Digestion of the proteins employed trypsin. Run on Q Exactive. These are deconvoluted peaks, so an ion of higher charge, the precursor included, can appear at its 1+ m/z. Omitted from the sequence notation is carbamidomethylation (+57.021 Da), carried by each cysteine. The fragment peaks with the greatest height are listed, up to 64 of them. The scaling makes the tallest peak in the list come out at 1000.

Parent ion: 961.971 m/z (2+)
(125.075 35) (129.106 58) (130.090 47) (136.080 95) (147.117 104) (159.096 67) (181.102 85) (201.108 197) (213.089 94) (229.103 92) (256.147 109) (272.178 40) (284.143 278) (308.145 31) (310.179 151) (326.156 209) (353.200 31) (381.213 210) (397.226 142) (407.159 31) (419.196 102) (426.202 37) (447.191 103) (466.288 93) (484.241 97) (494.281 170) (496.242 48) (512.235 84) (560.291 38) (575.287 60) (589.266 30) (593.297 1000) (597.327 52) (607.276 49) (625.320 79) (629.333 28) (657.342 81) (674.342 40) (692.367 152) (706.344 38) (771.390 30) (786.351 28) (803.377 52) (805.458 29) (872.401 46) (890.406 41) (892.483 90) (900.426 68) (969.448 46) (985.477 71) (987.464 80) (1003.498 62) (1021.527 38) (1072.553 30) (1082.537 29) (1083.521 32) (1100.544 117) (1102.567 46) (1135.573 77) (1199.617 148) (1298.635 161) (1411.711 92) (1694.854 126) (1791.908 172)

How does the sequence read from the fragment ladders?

The precursor ion (m/z 961.971, charge 2+) has a neutral mass of 1921.927 Da.

y series, reading in from the C-terminus, initial value water plus a proton (19.018):
y2 310.179: +291.161 = maybe K + Y; order not shown
y3 381.213: +71.034 = A
y4 496.242: +115.029 = D
y5 593.297: +97.055 = P
y6 692.367: +99.070 = V
y7 805.458: +113.091 = L/I
y8 892.483: +87.025 = S
y9 1021.527: +129.044 = E
y10 1135.573: +114.046 = N
y11 1298.635: +163.062 = Y
y12 1411.711: +113.076 = L/I
y14 1694.854: +283.143 = maybe P + W; order not shown
y15 1791.908: +97.054 = P
MH+ exceeds the last y ion by 131.03, corresponding to M

b ladder as read from the N-terminus, with a proton (1.007) as the base:
b2 229.103: +228.096 = maybe D + L/I, or E + V, or M + P, or N + N; order not shown
b3 326.156: +97.053 = P
b4 512.235: +186.079 = W
b5 625.320: +113.085 = L/I

From these steps alone: MPPWLYNESLVPDA<291.161>. Each L may be isoleucine.

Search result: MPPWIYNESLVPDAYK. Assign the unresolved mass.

Gap 291.161 -> YK (291.158)
The whole peptide comes to 1921.928 Da, against 1921.927 measured.

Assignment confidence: 99%
Annotated peaks: 201.108 is a2+ | 213.089 is internal PD | 229.103 is b2+ | 256.147 is internal PW-CO | 284.143 is internal PW | 308.145 is b3-H2O+ | 310.179 is y2+ | 326.156 is b3+ | 381.213 is y3+ | 397.226 is internal PWI | 407.159 is internal YNE | 447.191 is internal PDAY | 484.241 is a4+ | 494.281 is internal PPWI | 496.242 is y4+ | 512.235 is b4+ | 560.291 is internal PWIY | 575.287 is y5-H2O+ | 593.297 is y5+ | 597.327 is a5+ | 625.320 is b5+ | 657.342 is internal PPWIY | 692.367 is y6+ | 771.390 is internal PPWIYN | 803.377 is internal PWIYNE | 805.458 is y7+ | 892.483 is y8+ | 1021.527 is y9+ | 1135.573 is y10+ | 1298.635 is y11+ | 1411.711 is y12+ | 1694.854 is y14+ | 1791.908 is y15+